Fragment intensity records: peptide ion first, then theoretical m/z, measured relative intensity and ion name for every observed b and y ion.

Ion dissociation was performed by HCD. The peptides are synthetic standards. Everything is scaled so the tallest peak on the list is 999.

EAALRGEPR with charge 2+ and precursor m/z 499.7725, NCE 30
```text
175.119 154 y_1
201.087 19 b_2
272.172 999 y_2
399.733 25 y_7²⁺
435.251 152 y_8²⁺
458.236 62 y_4
541.309 28 b_5
598.331 76 b_6
727.373 666 b_7
824.426 19 b_8
```

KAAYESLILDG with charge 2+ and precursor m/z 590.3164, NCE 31
```text
191.066 695 y_2
200.139 6 b_2
271.176 44 b_3
304.150 236 y_3
325.661 7 b_6²⁺
382.203 30 b_7²⁺
417.234 17 y_4
434.240 56 b_4
438.745 16 b_8²⁺
563.282 95 b_5
650.314 147 b_6
746.393 45 y_7
763.398 999 b_7
876.483 984 b_8
989.567 182 b_9
```

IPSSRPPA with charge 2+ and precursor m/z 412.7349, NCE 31
```text
187.108 11 y_2
211.144 26 b_2
284.160 53 y_3
356.193 999 y_7²⁺
440.262 13 y_4
527.294 190 y_5
614.326 758 y_6
711.378 472 y_7
```

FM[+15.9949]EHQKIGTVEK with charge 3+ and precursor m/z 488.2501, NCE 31
```text
147.113 999 y_1
276.155 182 y_2
295.111 132 b_2
345.139 53 b_5²⁺
409.187 224 b_6²⁺
465.729 162 b_7²⁺
520.298 281 y_9²⁺
533.293 639 y_5
561.213 88 b_4
584.820 357 y_10²⁺
594.298 157 b_10²⁺
646.377 262 y_6
658.337 557 y_11²⁺
774.472 82 y_7
817.366 102 b_6
```

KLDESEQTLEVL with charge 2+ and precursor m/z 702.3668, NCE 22
```text
132.102 72 y_1
231.170 408 y_2
242.186 10 b_2
357.213 19 b_3
360.213 78 y_3
466.222 64 b_8²⁺
473.297 21 y_4
486.256 42 b_4
522.764 150 b_9²⁺
573.288 101 b_5
574.345 19 y_5
587.285 999 b_10²⁺
636.820 524 b_11²⁺
830.389 77 b_7
918.478 4 y_8
931.437 138 b_8
1044.521 239 b_9
1173.563 892 b_10
1272.632 94 b_11
```

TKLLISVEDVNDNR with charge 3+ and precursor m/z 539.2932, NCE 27
```text
175.119 33 y_1
230.150 94 b_2
259.620 33 y_4²⁺
289.162 259 y_2
309.154 66 y_5²⁺
328.721 26 b_6²⁺
343.234 47 b_3
366.667 21 y_6²⁺
378.255 18 b_7²⁺
404.189 190 y_3
431.188 132 y_7²⁺
442.776 26 b_8²⁺
456.318 187 b_4
480.723 35 y_8²⁺
500.290 72 b_9²⁺
518.232 999 y_4
524.239 21 y_9²⁺
569.402 277 b_5
580.781 25 y_10²⁺
617.300 322 y_5
656.434 264 b_6
732.327 646 y_6
755.503 174 b_7
757.912 4 y_13²⁺
861.370 483 y_7
884.545 45 b_8
960.438 35 y_8
999.572 236 b_9
1047.470 42 y_9
1098.641 17 b_10
```

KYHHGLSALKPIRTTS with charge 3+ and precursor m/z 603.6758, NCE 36
```text
106.050 88 y_1
207.098 8 y_2
292.166 40 b_2
312.156 12 b_5²⁺
337.695 153 y_6²⁺
368.698 33 b_6²⁺
401.743 50 y_7²⁺
412.214 51 b_7²⁺
429.224 68 b_3
447.733 95 b_8²⁺
464.246 37 y_4
493.803 7 y_9²⁺
504.275 45 b_9²⁺
537.319 23 y_10²⁺
566.283 47 b_4
568.322 30 b_10²⁺
577.330 51 y_5
593.861 9 y_11²⁺
622.372 70 y_12²⁺
623.305 17 b_5
674.383 999 y_6
690.902 183 y_13²⁺
736.389 48 b_6
759.431 82 y_14²⁺
802.478 118 y_7
823.421 23 b_7
840.963 38 y_15²⁺
894.458 73 b_8
915.562 34 y_8
986.599 15 y_9
1007.542 84 b_9
1073.631 29 y_10
1135.637 8 b_10
1186.715 6 y_11
1243.737 29 y_12
```

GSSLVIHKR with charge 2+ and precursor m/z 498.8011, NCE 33
```text
145.061 58 b_2
175.119 891 y_1
303.214 112 y_2
326.716 197 y_5²⁺
345.177 130 b_4
383.258 100 y_6²⁺
426.774 189 y_7²⁺
440.273 505 y_3
444.245 73 b_5
470.290 110 y_8²⁺
553.357 735 y_4
652.425 999 y_5
765.509 167 y_6
852.541 223 y_7
```

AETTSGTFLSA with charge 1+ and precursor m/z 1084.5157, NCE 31
```text
177.087 228 y_2
201.087 999 b_2
290.171 120 y_3
302.135 761 b_3
403.182 276 b_4
437.239 87 y_4
490.214 182 b_5
547.236 327 b_6
648.284 641 b_7
795.352 303 b_8
```

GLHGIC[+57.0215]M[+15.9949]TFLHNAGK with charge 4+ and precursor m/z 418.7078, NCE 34
```text
147.113 375 y_1
171.113 71 b_2
204.134 427 y_2
263.640 403 y_5²⁺
275.171 341 y_3
308.172 610 b_3
319.658 63 b_6²⁺
320.182 374 y_6²⁺
365.193 941 b_4
389.214 628 y_4
393.716 342 y_7²⁺
444.240 158 y_8²⁺
478.277 403 b_5
509.239 304 b_14³⁺
517.758 54 y_9²⁺
526.273 999 y_5
638.308 163 b_6
639.357 471 y_6
751.356 48 y_13²⁺
786.426 196 y_7
887.473 75 y_8
```

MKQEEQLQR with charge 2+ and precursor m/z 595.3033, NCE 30
```text
175.119 277 y_1
260.143 347 b_2
388.201 146 b_3
529.783 423 y_8²⁺
544.320 165 y_4
673.363 129 y_5
802.405 462 y_6
930.464 999 y_7
```

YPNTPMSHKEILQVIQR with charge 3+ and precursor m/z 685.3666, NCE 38
```text
175.119 373 y_1
261.123 219 b_2
303.178 140 y_2
375.166 79 b_3
416.262 294 y_3
476.214 77 b_4
515.330 380 y_4
528.750 24 b_9²⁺
563.851 121 y_9²⁺
593.271 30 b_10²⁺
632.380 192 y_10²⁺
643.389 673 y_5
675.896 189 y_11²⁺
741.417 36 y_12²⁺
756.473 847 y_6
789.943 826 y_13²⁺
840.467 173 y_14²⁺
869.557 615 y_7
897.488 212 y_15²⁺
946.015 120 y_16²⁺
998.599 999 y_8
1126.694 542 y_9
1263.753 149 y_10
1350.785 128 y_11
1481.826 29 y_12
1578.878 37 y_13
```

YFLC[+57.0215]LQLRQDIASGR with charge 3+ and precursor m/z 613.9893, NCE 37
```text
175.119 59 y_1
232.140 21 y_2
311.139 161 b_2
319.172 24 y_3
390.210 65 y_4
424.223 7 b_3
451.744 36 y_8²⁺
503.294 249 y_5
508.286 46 y_9²⁺
572.315 103 y_10²⁺
618.321 44 y_6
628.857 252 y_11²⁺
708.872 676 y_12²⁺
746.379 64 y_7
765.414 999 y_13²⁺
838.949 301 y_14²⁺
1094.582 11 b_8
```

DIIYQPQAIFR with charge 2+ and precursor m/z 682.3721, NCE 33
```text
175.119 74 y_1
229.118 389 b_2
322.187 47 y_2
342.202 219 b_3
366.214 40 y_6²⁺
435.271 18 y_3
505.266 28 b_4
506.309 40 y_4
634.367 32 y_5
731.420 999 y_6
859.478 310 y_7
1022.542 503 y_8
1135.626 92 y_9
```